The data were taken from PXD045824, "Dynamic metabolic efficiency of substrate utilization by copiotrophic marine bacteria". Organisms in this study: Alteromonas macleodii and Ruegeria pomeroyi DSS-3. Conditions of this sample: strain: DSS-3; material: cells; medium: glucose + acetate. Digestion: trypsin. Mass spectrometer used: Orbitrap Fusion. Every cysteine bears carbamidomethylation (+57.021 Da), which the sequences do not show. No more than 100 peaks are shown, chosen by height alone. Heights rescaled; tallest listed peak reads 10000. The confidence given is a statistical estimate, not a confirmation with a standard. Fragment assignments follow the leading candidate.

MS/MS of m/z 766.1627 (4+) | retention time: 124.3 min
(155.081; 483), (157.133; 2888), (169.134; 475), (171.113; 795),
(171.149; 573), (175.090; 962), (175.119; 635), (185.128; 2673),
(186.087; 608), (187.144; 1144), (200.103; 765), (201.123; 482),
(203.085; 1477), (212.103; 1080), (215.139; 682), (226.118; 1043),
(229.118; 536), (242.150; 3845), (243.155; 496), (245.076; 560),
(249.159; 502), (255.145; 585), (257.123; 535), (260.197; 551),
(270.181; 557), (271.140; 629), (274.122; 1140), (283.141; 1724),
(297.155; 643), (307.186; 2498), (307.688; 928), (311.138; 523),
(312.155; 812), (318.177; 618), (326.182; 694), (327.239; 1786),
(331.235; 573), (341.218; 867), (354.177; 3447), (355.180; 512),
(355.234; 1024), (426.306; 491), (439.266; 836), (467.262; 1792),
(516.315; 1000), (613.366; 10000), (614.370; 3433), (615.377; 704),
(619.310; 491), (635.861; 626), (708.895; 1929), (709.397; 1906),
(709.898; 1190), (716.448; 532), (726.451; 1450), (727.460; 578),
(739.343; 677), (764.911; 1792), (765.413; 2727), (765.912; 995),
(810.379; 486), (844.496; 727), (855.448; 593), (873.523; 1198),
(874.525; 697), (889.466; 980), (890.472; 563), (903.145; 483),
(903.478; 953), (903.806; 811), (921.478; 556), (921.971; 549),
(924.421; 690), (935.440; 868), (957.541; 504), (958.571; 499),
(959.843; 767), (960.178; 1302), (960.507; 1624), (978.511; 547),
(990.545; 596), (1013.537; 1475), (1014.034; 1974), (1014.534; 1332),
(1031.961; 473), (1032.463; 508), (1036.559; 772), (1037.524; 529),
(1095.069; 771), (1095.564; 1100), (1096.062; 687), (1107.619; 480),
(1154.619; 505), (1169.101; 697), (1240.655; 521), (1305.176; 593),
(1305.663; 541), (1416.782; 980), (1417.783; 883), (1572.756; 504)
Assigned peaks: 260.197: y2 +IK | 331.235: y3 +A | 516.315: y6 +GGA | 613.366: y7 +P | 307.186: y7++ | 726.451: y8 +L | 873.523: y9 +F | 1107.619: y11 +AY | 903.145: y26+++ | 959.843: y28+++ +GL | 185.128: b2 +LA | 242.150: b3 +G | 355.234: b4 +L | 1013.537: b20++ | 1095.069: b21++ +Y | 157.133: a2 | 327.239: a4 | 186.087: int GGA | 200.103: int GAA | 212.103: int PGG | 257.123: int GGAA | 270.181: int GLV | 283.141: int PGGA | 341.218: int AGLV | 354.177: int PGGAA | 467.262: int PGGAAI | 243.155: b3 iso1 | 307.688: y7++ iso1 | 355.180: int PGGAA iso1 | 614.370: y7 iso1 | 615.377: y7 iso2 | 727.460: y8 iso1 | 874.525: y9 iso1 | 903.478: y26+++ iso1 | 903.806: y26+++ iso2 | 960.178: y28+++ iso1 | 960.507: y28+++ iso2 | 1014.034: b20++ iso1 | 1014.534: b20++ iso2 | 1095.564: b21++ iso1 | 1096.062: b21++ iso2
Candidate peptides: {"LAGLVEGDAEKLGRFPETAAYFLPGGAAIK": "probable, 90%"}
Chemical formula: C141H221N35O41
Monoisotopic mass: 3060.6284 Da
Mass error: -2.2 ppm
Cleavages seen: 11 of 29
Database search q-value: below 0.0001
From protein: Glutathione hydrolase proenzyme (ggt, Q5LVR7)
Position in protein: 204-233
Organism: Ruegeria pomeroyi
Measured neutral mass: 3060.622 Da
Order not fixed by the main ion series: L1-A2, V5-A19, G25-A27, I29-K30